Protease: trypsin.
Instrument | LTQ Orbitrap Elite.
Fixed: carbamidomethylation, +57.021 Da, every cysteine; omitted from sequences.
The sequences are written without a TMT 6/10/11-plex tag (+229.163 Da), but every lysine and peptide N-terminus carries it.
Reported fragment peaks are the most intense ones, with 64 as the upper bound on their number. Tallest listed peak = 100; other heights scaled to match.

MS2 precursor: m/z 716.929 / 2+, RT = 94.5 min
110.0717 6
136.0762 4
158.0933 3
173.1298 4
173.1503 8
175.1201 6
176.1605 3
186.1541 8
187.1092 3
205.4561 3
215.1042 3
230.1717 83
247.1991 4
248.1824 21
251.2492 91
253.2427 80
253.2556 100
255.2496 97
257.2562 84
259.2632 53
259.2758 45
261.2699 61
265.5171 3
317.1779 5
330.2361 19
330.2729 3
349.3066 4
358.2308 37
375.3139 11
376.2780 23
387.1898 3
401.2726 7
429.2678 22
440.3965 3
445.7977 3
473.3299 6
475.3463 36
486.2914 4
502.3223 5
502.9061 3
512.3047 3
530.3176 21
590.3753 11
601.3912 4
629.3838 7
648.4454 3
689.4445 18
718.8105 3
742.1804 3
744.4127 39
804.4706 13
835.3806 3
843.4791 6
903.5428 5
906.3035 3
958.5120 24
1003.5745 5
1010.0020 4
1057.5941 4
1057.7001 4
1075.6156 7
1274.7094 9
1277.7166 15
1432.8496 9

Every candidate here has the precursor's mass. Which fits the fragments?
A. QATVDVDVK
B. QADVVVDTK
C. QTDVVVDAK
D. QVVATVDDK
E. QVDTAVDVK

A, namely QATVDVDVK. Looking at matched b and y ions, we get 14 for A, 4 for B, 3 for C, 3 for D and 9 for E.

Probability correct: 99%
What each peak is: 230.1717 whole tag, 330.2361 a1, 358.2308 b1, 376.2780 y1, 387.1898 internal ATVD, 401.2726 a2, 429.2678 b2, 475.3463 y2, 502.3223 a3, 512.3047 b3-H2O, 530.3176 b3, 590.3753 y3, 601.3912 a4, 629.3838 b4, 689.4445 y4, 744.4127 b5, 804.4706 y5, 843.4791 b6, 903.5428 y6, 958.5120 b7, 1075.6156 y8, 1432.8496 precursor